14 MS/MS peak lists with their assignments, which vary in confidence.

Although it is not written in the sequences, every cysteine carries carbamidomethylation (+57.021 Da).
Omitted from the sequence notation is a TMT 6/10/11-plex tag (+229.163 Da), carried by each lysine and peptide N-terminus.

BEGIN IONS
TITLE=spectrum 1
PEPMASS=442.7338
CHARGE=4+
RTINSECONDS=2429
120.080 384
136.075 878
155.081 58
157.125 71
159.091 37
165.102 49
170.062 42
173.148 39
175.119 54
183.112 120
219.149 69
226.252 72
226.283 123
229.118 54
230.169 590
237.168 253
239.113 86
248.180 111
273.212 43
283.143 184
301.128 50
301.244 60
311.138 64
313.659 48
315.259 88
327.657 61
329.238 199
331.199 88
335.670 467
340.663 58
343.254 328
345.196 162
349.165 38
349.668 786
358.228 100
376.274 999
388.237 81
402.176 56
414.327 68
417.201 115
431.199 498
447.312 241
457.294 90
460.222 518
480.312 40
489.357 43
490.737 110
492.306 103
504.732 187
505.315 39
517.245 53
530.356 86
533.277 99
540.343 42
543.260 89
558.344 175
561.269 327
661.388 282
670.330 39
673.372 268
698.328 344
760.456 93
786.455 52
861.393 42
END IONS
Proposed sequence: DDTHYFVMT[Dehydrated]AK
Certainty: probable
Also possible: none close
Calculated monoisotopic mass: 1766.9067 Da; Matched intensity: 65%; Neutral mass: 1766.906 Da
Assignments: 120.080 (immonium F), 136.075 (immonium Y), 155.081 (T[Dehydrated]A internal), 230.169 (tag ion), 239.113 (TH internal), 283.143 (YF-CO internal), 301.128 (HY internal), 311.138 (YF internal), 331.199 (y4²⁺), 340.663 (b4-H2O²⁺), 345.196 (b1), 349.668 (b4²⁺), 376.274 (y1), 402.176 (THY internal), 431.199 (b5²⁺), 447.312 (y2), 460.222 (b2), 504.732 (b6²⁺), 533.277 (a3), 543.260 (b3-H2O), 561.269 (b3), 661.388 (y4), 670.330 (a4), 698.328 (b4), 760.456 (y5), 861.393 (b5)

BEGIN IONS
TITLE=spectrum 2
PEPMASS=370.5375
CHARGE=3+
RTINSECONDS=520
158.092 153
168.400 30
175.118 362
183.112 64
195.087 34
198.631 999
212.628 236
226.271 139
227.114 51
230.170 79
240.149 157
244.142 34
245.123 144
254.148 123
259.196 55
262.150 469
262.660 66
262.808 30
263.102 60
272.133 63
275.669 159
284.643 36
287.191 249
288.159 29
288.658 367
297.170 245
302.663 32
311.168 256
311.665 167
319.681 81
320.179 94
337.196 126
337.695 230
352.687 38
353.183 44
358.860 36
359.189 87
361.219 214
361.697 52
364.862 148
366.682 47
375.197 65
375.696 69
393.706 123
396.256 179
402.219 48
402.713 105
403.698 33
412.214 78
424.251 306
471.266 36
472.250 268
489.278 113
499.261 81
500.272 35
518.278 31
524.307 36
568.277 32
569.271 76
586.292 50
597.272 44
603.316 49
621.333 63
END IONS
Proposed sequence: GHT[Dehydrated]NQVSR
Certainty: probable
Also possible: none close
Calculated monoisotopic mass: 1108.5940 Da; Matched intensity: 48%; Neutral mass: 1108.591 Da
Assignments: 158.092 (y1-NH3), 175.118 (y1), 212.628 (b2²⁺), 230.170 (tag ion), 244.142 (y2-H2O), 245.123 (y2-NH3), 254.148 (b3²⁺), 259.196 (a1), 262.150 (y2), 287.191 (b1), 311.168 (b4²⁺), 361.219 (y3), 364.862 (parent-NH3³⁺), 366.682 (b5-NH3²⁺), 375.197 (b5²⁺), 396.256 (a2), 403.698 (y7-NH3²⁺), 412.214 (y7²⁺), 424.251 (b2), 471.266 (y4-H2O), 472.250 (y4-NH3), 489.278 (y4), 586.292 (y5-NH3), 603.316 (y5), 621.333 (b4)

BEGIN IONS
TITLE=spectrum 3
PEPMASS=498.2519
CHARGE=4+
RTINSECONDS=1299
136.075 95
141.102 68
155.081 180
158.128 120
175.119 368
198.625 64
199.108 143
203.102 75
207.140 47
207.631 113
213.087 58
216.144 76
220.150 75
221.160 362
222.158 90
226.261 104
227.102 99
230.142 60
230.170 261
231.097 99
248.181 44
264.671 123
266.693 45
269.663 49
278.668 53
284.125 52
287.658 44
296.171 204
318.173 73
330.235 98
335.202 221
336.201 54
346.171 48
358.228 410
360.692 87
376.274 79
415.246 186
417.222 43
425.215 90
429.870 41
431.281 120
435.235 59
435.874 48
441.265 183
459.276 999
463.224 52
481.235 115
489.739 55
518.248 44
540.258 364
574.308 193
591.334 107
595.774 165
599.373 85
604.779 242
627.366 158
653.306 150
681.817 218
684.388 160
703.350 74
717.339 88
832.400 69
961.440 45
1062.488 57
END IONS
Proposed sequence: QTPAGPETEEEPYRR isolated at M+1
Certainty: confident
Also possible: none close
Calculated monoisotopic mass: 1987.9802 Da; Matched intensity: 71%; Neutral mass: 1988.978 Da (M+1 peak)
Assignments: 136.075 (immonium Y), 155.081 (GP internal), 175.119 (y1), 199.108 (TP internal), 203.102 (ET-CO internal), 213.087 (ET-H2O internal), 227.102 (PE internal), 230.170 (tag ion), 231.097 (ET internal), 284.125 (GPE internal), 287.658 (y4-NH3²⁺), 296.171 (y4²⁺), 330.235 (a1), 358.228 (b1), 360.692 (y5²⁺), 417.222 (PYR internal), 425.215 (y6²⁺), 431.281 (a2), 435.874 (y10³⁺), 441.265 (b2-H2O), 459.276 (b2), 489.739 (y7²⁺), 540.258 (y8²⁺), 574.308 (y4-NH3), 591.334 (y4), 595.774 (y9-H2O²⁺), 599.373 (a4), 604.779 (y9²⁺), 627.366 (b4), 653.306 (y10²⁺), 681.817 (y11²⁺), 684.388 (b5), 703.350 (y5-NH3), 717.339 (y12²⁺), 832.400 (y6-NH3), 961.440 (y7-NH3), 1062.488 (y8-NH3)

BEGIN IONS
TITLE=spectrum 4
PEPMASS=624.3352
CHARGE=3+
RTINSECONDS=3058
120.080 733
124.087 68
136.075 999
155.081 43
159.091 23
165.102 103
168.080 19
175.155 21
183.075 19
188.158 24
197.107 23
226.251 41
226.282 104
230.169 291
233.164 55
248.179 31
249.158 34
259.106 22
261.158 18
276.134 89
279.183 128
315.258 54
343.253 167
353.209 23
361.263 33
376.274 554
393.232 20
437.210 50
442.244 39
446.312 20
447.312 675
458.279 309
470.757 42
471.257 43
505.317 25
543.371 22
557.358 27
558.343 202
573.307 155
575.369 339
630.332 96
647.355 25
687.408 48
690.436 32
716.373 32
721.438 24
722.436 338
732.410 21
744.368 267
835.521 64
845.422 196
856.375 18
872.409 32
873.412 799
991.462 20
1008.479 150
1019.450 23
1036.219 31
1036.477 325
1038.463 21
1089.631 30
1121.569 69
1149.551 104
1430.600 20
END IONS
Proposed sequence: LN[Deamidated]DGNEYLFQAK
Certainty: confident
Also possible: none close
Calculated monoisotopic mass: 1869.9878 Da; Matched intensity: 84%; Neutral mass: 1869.984 Da
Assignments: 120.080 (immonium F), 136.075 (immonium Y), 230.169 (tag ion), 233.164 (LF-CO internal), 261.158 (LF internal), 276.134 (FQ internal), 315.258 (a1), 343.253 (b1), 353.209 (y4-NH3²⁺), 376.274 (y1), 447.312 (y2), 458.279 (b2), 557.358 (y3-H2O), 558.343 (y3-NH3), 573.307 (b3), 575.369 (y3), 630.332 (b4), 716.373 (a5), 722.436 (y4), 744.368 (b5), 835.521 (y5), 845.422 (a6), 873.412 (b6), 1008.479 (a7), 1019.450 (b7-NH3), 1036.477 (b7), 1121.569 (a8), 1149.551 (b8)

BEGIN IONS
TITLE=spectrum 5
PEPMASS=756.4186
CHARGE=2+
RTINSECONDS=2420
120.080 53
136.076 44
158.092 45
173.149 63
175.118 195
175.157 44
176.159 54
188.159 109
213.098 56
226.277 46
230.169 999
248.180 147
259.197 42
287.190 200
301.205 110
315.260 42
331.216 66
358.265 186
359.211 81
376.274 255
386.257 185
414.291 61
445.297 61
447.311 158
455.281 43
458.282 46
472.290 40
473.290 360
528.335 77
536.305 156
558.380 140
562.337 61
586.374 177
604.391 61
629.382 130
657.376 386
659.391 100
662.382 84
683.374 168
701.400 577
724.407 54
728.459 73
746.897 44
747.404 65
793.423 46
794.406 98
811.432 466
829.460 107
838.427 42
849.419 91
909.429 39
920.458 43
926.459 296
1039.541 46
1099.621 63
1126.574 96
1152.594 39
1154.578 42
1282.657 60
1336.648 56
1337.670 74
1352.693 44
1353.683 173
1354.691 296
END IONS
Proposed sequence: GVSIN[Deamidated]QFCK
Certainty: confident
Also possible: none close
Calculated monoisotopic mass: 1510.8219 Da; Matched intensity: 58%; Neutral mass: 1510.823 Da
Assignments: 120.080 (immonium F), 230.169 (tag ion), 259.197 (a1), 287.190 (b1), 358.265 (a2), 376.274 (y1), 386.257 (b2), 445.297 (a3), 455.281 (b3-H2O), 473.290 (b3), 536.305 (y2), 558.380 (a4), 586.374 (b4), 683.374 (y3), 701.400 (b5), 747.404 (parent-H2O²⁺), 793.423 (y4-H2O), 794.406 (y4-NH3), 811.432 (y4), 829.460 (b6), 909.429 (y5-NH3), 926.459 (y5), 1039.541 (y6), 1126.574 (y7)

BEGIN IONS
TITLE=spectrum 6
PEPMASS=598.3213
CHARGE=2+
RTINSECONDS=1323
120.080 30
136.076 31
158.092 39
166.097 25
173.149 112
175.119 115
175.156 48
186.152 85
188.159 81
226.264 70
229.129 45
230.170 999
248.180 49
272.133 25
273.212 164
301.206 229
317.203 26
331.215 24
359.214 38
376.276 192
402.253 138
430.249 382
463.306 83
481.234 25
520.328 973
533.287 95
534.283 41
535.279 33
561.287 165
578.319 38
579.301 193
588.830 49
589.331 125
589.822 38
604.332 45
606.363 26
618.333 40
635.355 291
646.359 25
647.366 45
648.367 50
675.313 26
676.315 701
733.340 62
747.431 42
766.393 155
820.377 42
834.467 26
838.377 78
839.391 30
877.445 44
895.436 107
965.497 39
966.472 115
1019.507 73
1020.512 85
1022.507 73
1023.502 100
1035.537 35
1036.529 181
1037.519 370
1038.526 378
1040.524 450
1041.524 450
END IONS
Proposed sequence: AEMN[Deamidated]GSK
Certainty: confident
Also possible: none close
Calculated monoisotopic mass: 1194.6320 Da; Matched intensity: 52%; Neutral mass: 1194.628 Da
Assignments: 230.170 (tag ion), 273.212 (a1), 301.206 (b1), 376.276 (y1), 402.253 (a2), 430.249 (b2), 463.306 (y2), 520.328 (y3), 561.287 (b3), 618.333 (y4-NH3), 635.355 (y4), 676.315 (b4), 733.340 (b5), 766.393 (y5), 895.436 (y6)

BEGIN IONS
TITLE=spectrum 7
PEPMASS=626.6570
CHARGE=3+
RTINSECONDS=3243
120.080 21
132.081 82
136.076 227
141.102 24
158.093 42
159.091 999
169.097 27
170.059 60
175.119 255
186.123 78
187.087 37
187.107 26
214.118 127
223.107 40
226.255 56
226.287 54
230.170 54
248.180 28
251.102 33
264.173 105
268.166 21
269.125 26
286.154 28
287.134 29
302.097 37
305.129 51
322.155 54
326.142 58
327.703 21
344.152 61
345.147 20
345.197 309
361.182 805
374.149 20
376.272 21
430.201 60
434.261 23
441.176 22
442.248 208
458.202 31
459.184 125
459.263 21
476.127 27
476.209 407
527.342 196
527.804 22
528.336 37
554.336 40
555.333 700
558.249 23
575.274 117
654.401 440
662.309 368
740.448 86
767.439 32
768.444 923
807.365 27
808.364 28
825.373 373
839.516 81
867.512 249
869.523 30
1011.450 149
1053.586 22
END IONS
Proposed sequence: DPIVNVWYSVN[Deamidated]GER
Certainty: confident
Also possible: none close
Calculated monoisotopic mass: 1876.9522 Da; Matched intensity: 88%; Neutral mass: 1876.949 Da
Assignments: 136.076 (immonium Y), 158.093 (y1-NH3), 159.091 (immonium W), 169.097 (SV-H2O internal), 175.119 (y1), 186.123 (VN-CO internal), 187.107 (SV internal), 214.118 (VN internal), 223.107 (YS-CO internal), 230.170 (tag ion), 251.102 (YS internal), 286.154 (y2-H2O), 287.134 (y2-NH3), 302.097 (N[Deamidated]GE internal), 344.152 (y3-NH3), 345.197 (b1), 361.182 (y3), 442.248 (b2), 458.202 (y4-H2O), 459.184 (y4-NH3), 476.209 (y4), 527.342 (a3), 555.333 (b3), 558.249 (y5-NH3), 575.274 (y5), 654.401 (b4), 662.309 (y6), 740.448 (a5), 768.444 (b5), 807.365 (y7-H2O), 808.364 (y7-H2O M+1), 825.373 (y7), 839.516 (a6), 867.512 (b6), 1011.450 (y8), 1053.586 (b7)

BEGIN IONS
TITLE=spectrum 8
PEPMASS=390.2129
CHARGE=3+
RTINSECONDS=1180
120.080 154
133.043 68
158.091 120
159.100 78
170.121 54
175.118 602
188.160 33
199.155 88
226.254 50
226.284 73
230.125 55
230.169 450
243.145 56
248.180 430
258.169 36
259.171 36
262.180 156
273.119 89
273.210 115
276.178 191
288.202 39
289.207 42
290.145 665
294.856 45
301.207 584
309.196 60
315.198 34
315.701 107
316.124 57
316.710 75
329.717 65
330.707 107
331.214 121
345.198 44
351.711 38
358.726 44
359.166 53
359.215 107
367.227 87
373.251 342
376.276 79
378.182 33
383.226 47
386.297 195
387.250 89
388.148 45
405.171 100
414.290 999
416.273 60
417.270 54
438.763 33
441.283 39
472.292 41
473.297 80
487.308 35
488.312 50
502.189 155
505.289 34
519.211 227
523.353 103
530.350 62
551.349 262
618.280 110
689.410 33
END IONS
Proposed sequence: ALHVNN[Deamidated]DR
Certainty: confident
Also possible: none close
Calculated monoisotopic mass: 1167.6199 Da; Matched intensity: 59%; Neutral mass: 1167.617 Da
Assignments: 158.091 (y1-NH3), 175.118 (y1), 230.169 (tag ion), 273.119 (y2-NH3), 273.210 (a1), 276.178 (b3²⁺), 290.145 (y2), 301.207 (b1), 316.710 (b4-H2O²⁺), 386.297 (a2), 388.148 (y3-NH3), 405.171 (y3), 414.290 (b2), 502.189 (y4-NH3), 519.211 (y4), 523.353 (a3), 551.349 (b3), 618.280 (y5)

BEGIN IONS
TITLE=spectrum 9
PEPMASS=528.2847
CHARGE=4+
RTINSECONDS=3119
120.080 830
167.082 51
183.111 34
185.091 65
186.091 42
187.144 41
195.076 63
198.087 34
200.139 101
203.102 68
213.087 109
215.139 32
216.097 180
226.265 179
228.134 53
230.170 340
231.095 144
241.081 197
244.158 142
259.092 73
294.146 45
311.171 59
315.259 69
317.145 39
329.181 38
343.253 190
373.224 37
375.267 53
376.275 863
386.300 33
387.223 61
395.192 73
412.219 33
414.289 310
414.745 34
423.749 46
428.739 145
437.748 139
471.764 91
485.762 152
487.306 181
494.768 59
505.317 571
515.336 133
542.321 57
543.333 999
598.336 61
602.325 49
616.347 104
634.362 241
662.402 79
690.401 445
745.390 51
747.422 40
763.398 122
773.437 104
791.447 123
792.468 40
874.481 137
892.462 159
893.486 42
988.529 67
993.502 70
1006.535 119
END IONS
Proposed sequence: TVTFHFWDVGGQEK isolated at M+1
Certainty: unlikely
Also possible: SGIETSGFLCLLDLAQR isolated at M+1 (unlikely)
The evidence is split between these peptides.
Neutral mass: 2109.110 Da (M+1 peak)
Assignments under the best match: 120.080 (immonium F), 230.170 (tag ion), 244.158 (y2-H2O²⁺), 376.275 (y1), 414.745 (y6-H2O²⁺), 423.749 (y6²⁺), 487.306 (y2-H2O), 505.317 (y2), 616.347 (y3-NH3), 690.401 (y4), 747.422 (y5)

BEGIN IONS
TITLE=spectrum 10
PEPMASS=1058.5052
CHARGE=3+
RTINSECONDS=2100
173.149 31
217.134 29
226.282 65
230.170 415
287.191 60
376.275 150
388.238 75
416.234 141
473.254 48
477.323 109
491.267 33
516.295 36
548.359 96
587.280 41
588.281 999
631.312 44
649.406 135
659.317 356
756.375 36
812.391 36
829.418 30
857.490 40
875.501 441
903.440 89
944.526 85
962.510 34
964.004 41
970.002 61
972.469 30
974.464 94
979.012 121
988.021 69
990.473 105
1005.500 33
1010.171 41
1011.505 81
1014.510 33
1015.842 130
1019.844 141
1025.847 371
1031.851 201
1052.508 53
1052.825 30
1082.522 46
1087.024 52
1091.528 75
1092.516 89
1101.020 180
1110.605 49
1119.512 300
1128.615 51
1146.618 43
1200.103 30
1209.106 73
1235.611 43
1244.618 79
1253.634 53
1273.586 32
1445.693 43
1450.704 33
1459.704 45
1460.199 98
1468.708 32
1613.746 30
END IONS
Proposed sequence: unidentified
Neutral mass: 3172.494 Da

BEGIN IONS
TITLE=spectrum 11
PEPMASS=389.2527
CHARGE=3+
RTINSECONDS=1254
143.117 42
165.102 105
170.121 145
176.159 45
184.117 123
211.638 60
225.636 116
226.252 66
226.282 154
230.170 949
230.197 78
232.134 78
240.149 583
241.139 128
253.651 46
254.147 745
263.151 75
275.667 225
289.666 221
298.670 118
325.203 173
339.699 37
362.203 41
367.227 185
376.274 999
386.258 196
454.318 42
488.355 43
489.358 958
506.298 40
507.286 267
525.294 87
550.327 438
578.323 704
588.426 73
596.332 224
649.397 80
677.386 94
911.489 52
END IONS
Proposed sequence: no reliable match
Neutral mass: 1164.736 Da

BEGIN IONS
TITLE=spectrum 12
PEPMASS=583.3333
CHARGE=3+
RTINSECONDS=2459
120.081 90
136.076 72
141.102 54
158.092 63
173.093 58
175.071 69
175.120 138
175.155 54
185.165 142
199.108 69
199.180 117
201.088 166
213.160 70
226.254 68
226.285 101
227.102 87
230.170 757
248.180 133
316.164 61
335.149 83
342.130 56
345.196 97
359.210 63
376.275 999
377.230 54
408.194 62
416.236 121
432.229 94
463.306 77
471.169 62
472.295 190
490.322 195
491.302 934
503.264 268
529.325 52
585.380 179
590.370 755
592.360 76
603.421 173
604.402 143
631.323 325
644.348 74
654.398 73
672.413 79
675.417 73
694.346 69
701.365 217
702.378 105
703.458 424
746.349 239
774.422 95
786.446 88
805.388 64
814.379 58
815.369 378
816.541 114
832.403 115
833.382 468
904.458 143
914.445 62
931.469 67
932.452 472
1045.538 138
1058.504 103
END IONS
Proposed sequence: DSAQN[Deamidated]SVIIVDK
Certainty: confident
Also possible: none close
Calculated monoisotopic mass: 1746.9769 Da; Matched intensity: 62%; Neutral mass: 1746.978 Da
Assignments: 185.165 (VI-CO internal), 213.160 (VI internal), 230.170 (tag ion), 345.196 (b1), 376.275 (y1), 432.229 (b2), 491.302 (y2), 503.264 (b3), 590.370 (y3), 631.323 (b4), 703.458 (y4), 746.349 (b5), 805.388 (a6), 815.369 (b6-H2O), 816.541 (y5), 833.382 (b6), 904.458 (a7), 914.445 (b7-H2O), 932.452 (b7), 1045.538 (b8)

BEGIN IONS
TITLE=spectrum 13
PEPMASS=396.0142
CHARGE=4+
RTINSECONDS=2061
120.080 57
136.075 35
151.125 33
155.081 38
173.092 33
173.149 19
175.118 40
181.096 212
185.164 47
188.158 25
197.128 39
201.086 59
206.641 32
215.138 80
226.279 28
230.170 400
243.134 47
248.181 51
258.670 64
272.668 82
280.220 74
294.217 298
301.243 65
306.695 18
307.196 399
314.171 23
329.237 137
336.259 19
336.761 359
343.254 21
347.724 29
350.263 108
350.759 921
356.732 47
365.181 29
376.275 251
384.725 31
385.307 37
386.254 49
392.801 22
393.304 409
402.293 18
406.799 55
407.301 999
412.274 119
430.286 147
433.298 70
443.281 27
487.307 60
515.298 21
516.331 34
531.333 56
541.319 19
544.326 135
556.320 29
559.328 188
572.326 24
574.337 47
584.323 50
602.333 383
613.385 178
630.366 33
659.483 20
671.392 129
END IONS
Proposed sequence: KLLPPS[Dehydrated]EK
Certainty: possible
Also possible: KLLPPSE[Dehydrated]K (unlikely)
The fragments leave the site open.
Neutral mass: 1580.028 Da
Assignments under the best match: 230.170 (tag ion), 294.217 (b1²⁺), 350.759 (b2²⁺), 376.275 (y1), 384.725 (y5²⁺), 407.301 (b3²⁺), 487.307 (y2-H2O), 574.337 (y3), 671.392 (y4)

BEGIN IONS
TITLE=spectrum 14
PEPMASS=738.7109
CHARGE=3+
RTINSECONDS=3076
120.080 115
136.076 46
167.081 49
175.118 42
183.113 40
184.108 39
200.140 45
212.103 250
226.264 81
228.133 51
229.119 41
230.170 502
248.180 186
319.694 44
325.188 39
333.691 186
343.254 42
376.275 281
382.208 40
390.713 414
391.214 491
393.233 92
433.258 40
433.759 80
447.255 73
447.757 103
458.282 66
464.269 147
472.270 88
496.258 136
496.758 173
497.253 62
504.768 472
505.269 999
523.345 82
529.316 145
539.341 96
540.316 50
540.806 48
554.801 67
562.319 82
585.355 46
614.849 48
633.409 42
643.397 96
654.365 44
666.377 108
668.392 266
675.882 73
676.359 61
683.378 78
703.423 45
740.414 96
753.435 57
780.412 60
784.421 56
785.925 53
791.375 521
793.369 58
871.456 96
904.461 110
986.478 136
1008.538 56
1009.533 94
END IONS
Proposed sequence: YAPDDIPNIN[Deamidated]STCFK
Certainty: probable
Also possible: none close
Calculated monoisotopic mass: 2213.1080 Da; Matched intensity: 28%; Neutral mass: 2213.111 Da
Assignments: 120.080 (immonium F), 136.076 (immonium Y), 230.170 (tag ion), 325.188 (IPN internal), 376.275 (y1), 393.233 (b1), 464.269 (b2), 523.345 (y2), 676.359 (b4), 683.378 (y3), 784.421 (y4), 791.375 (b5), 871.456 (y5), 904.461 (b6), 986.478 (y6)

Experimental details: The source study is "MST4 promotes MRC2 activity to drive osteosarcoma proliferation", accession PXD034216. Taxon: Homo sapiens. Experimental condition: strain: SaOS-2; material: osteosarcoma cells; tmt mix: MST4 overexpression and empty vector control, three replicates each. The proteins were cleaved with trypsin. Mass spectrometer: Orbitrap Fusion. Fragmentation method: HCD.